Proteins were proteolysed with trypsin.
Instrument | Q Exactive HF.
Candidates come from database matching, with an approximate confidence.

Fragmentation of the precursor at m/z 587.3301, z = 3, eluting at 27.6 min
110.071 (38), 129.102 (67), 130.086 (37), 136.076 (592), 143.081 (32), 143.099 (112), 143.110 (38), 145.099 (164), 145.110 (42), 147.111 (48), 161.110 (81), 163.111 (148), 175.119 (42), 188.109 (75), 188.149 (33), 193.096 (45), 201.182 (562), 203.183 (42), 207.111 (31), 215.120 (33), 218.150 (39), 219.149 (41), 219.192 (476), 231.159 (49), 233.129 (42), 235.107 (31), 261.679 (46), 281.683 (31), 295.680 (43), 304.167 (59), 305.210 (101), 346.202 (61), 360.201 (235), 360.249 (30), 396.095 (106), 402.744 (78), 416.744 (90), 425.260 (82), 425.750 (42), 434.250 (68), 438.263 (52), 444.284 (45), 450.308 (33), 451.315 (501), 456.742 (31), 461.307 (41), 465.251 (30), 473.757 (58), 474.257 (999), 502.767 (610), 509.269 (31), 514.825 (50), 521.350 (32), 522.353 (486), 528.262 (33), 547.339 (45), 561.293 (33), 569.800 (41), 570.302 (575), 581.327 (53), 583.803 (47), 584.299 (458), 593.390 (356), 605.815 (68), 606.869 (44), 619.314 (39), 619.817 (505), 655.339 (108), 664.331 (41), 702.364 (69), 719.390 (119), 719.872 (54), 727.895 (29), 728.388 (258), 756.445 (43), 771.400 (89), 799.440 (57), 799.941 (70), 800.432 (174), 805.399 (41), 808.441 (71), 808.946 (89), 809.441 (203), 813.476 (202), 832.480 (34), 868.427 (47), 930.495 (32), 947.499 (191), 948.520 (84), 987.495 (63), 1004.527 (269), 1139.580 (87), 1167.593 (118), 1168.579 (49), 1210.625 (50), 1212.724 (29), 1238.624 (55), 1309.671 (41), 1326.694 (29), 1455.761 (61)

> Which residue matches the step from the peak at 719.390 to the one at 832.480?
A residue mass of 113.084, that of leucine or isoleucine (L/I), matches the observed gap of 113.090.

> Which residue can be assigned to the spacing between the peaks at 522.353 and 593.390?
Between the peaks lies a gap of 71.037, matching alanine (A), for which the residue mass is 71.037.

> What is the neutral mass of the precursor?
Multiplying (m/z − 1.00728) by 3 gives a neutral mass of 1758.968 Da.

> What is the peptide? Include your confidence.
(itraq8)-REELDGYAAK(itraq8) (0.99)

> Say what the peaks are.
y1: 451.315
y2: 522.353
y2(2+): 261.679
y3: 593.390
y4: 756.445
y5: 813.476
b1: 461.307
b1(2+): 231.159
b2(2+): 295.680
b3: 719.390
b3(2+): 360.201
b4: 832.480
b4(2+): 416.744
b5: 947.499
b5(2+): 474.257
b6: 1004.527
b6(2+): 502.767
b7: 1167.593
b7(2+): 584.299
b8: 1238.624
b8(2+): 619.817
b9: 1309.671
b9(2+): 655.339
b3-17: 702.364
b5-18(2+): 465.251
b6-17: 987.495
a8: 1210.625
parent-18(3+): 581.327
internal AA: 143.081
internal YA-28: 207.111
internal YA: 235.107
imm Y: 136.076
whole tag: 305.210

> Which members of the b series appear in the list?
b1, b2, b3, b4, b5, b6, b7, b8 and b9.